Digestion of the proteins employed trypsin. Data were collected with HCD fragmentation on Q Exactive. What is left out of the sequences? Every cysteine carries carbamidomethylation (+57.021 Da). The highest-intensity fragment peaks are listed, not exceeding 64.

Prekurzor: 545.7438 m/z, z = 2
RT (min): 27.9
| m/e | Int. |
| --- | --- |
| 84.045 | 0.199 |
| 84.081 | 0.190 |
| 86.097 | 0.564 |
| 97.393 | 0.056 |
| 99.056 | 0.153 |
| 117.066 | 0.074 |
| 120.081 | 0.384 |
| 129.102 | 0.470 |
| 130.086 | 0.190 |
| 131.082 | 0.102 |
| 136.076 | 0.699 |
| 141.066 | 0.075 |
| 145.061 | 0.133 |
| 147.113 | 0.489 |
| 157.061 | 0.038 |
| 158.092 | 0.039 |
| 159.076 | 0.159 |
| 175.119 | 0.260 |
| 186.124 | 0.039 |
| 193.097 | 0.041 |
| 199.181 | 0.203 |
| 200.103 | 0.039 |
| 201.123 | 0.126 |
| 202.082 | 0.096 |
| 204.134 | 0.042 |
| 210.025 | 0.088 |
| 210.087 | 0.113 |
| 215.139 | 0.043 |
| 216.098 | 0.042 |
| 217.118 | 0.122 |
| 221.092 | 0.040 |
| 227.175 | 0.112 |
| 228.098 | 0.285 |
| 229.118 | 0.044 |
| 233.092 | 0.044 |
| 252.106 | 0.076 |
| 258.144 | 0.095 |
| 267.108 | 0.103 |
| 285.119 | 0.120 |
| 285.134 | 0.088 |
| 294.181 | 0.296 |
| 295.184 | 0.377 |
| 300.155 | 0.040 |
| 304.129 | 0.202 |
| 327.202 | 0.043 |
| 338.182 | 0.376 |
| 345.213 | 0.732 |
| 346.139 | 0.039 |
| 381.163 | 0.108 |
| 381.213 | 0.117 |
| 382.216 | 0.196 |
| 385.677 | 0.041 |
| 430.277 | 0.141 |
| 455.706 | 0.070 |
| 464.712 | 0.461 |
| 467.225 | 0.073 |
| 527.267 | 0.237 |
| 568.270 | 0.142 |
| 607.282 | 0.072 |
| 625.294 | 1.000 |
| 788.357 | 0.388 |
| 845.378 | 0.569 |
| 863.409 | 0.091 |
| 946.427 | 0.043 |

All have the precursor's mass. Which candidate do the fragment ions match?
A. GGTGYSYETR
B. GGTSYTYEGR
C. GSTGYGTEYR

Answer: C

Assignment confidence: very strong
Marked peaks: imm E-18 at 84.045, a2 at 117.066, imm Y at 136.076, b2 at 145.061, y1-17 at 158.092, y1 at 175.119, b3-18 at 228.098, b4-18 at 285.119, y2 at 338.182, y6-18^2 at 385.677, y8-18^2 at 464.712, y3 at 467.225, y4 at 568.270, y5-18 at 607.282, y5 at 625.294, y6 at 788.357, y7 at 845.378, y8 at 946.427